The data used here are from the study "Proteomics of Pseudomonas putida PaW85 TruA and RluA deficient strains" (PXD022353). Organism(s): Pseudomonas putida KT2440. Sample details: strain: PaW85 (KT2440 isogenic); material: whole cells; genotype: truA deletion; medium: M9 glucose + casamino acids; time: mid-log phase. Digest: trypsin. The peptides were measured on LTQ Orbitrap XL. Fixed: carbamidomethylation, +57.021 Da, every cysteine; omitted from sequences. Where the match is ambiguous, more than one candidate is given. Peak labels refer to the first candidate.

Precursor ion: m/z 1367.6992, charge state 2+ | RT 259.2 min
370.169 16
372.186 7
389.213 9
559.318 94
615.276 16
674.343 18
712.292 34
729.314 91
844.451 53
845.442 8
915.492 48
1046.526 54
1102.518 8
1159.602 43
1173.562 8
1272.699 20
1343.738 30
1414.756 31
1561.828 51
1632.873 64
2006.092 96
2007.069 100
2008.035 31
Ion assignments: 389.213 = y3, 559.318 = y5, 674.343 = y6, 844.451 = y8, 915.492 = y9, 1046.526 = y10, 1159.602 = y11, 1272.699 = y12, 1343.738 = y13, 1414.756 = y14, 1561.828 = y15, 1632.873 = y16, 2006.092 = y19, 615.276 = b6, 729.314 = b7, 1102.518 = b10, 1173.562 = b11, 372.186 = y3-NH3, 712.292 = b7-NH3, 370.169 = int(PSAN)
What it could be:
1) FPDPSANPYLAFAALLMAGLDGIQNK (prob. 0.99)
Modifications: none; Molecular formula: C126H192N30O36S; Calculated monoisotopic mass: 2733.3836 Da; Cleavages seen: 14 of 25; Species: Pseudomonas putida; Measured neutral mass: 2733.384 Da; Order not shown by the fragments: F1-A6, P8-L10, G19-L20, G22-I23, Q24-K26